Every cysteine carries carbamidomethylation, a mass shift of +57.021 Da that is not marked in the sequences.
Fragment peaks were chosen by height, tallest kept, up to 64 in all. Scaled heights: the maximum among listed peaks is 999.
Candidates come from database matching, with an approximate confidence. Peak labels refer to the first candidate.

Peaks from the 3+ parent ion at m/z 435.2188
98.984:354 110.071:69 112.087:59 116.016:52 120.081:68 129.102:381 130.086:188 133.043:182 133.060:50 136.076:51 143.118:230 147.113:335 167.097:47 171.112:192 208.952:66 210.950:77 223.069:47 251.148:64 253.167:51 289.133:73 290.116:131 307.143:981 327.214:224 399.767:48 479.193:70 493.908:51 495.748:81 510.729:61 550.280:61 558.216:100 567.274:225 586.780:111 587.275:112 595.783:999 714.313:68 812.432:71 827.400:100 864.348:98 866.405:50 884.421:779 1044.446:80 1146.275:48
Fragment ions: 147.11 (y1) | 307.14 (y2) | 479.19 (y4) | 864.35 (y9) | 510.73 (y10 2+) | 567.27 (y11 2+) | 595.78 (y12 2+) | 171.11 (b2) | 129.10 (y1-H2O) | 130.09 (y1-NH3) | 289.13 (y2-H2O) | 290.12 (y2-NH3) | 586.78 (y12-H2O 2+) | 587.28 (y12-NH3 2+) | 143.12 (a2) | 327.21 (int(GIR)) | 112.09 (R-NH3 immonium) | 133.04 (C(cam) immonium)
Possible sequences:
1. LGIRPSGGSGDCK	very strong, 99%
Molecular formula: C52H90N18O19S
Theoretical neutral mass: 1302.6350 Da
Precursor mass error: -0.4 ppm
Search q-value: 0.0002
Residues whose order the peaks leave open: P5-S9, G10-D11

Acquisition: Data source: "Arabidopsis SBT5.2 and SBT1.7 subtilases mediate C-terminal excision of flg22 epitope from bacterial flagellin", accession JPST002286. The study sought Arabidopsis apoplastic proteases that cleave bacterial flagellin at the C-terminus of the flg22 epitope. Proteins secreted into submerged culture medium were separated by native two-dimensional electrophoresis, active gel pieces were found with a fluorescence-quenching substrate and identified by in-gel digestion proteomics. Flagellin digests made with medium from wild-type and subtilase mutant plants were compared, and the leaf apoplast proteome was compared with the submerged culture medium proteome. The sample: organism: Arabidopsis thaliana; strain: Columbia; material: native 2D gel piece of submerged culture medium; genotype: wild type; medium: B5 liquid medium with 1% sucrose; extract: in-gel Lys-C/trypsin digest. Digestion enzyme: trypsin. Instrument: Q Exactive, HCD.